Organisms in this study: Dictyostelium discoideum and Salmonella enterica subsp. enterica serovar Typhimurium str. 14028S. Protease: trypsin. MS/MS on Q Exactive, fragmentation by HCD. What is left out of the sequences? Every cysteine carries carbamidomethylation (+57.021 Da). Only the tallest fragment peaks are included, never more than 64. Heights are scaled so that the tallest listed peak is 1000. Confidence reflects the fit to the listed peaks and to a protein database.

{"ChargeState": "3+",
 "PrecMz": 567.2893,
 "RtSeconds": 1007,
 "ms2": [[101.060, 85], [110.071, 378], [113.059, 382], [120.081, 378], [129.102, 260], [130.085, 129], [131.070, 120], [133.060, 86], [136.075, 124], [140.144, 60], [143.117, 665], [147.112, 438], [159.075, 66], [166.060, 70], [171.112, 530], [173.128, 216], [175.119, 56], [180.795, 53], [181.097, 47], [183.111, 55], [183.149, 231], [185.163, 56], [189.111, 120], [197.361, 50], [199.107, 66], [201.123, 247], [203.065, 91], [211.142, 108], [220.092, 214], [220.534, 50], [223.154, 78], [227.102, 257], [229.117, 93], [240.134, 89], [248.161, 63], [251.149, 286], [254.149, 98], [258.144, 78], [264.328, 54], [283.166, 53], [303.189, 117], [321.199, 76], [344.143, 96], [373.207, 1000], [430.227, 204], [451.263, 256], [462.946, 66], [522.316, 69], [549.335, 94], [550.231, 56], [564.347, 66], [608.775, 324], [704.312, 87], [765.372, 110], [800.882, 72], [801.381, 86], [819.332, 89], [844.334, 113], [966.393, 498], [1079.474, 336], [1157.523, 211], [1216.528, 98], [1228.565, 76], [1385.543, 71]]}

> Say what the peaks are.
147.112 is y1, 373.207 is y3, 704.312 is y6, 819.332 is y7, 966.393 is y8, 1079.474 is y9, 1216.528 is y10, 608.775 is y10^2, 765.372 is y13^2, 800.882 is y14^2, 171.112 is b2, 258.144 is b3, 129.102 is y1-H2O, 130.085 is y1-NH3, 344.143 is y6-NH3^2, 240.134 is b3-H2O, 143.117 is a2, 159.075 is int(AS), 173.128 is int(SL-CO), 183.111 is int(SL-H2O), 199.107 is int(PE-CO), 201.123 is int(SL), 203.065 is int(DS), 223.154 is int(IH-CO), 227.102 is int(PE), 251.149 is int(IH), 451.263 is int(SLIH), 110.071 is imm. H, 120.081 is imm. F, 801.381 is y14^2+i

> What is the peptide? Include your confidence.
1. VASLIHLFDSEDPEK | 0.99

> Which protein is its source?
Vacuolar protein sorting-associated protein 35 (vps35, Q54C24, Dictyostelium discoideum), residues 493 to 507.

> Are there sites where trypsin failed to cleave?
Missed cleavages: none.

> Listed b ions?
b2 and b3.

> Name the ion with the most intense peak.
The peak at m/z 373.207 is assigned to y3, which represents the last 3 residues (PEK), charge 1+.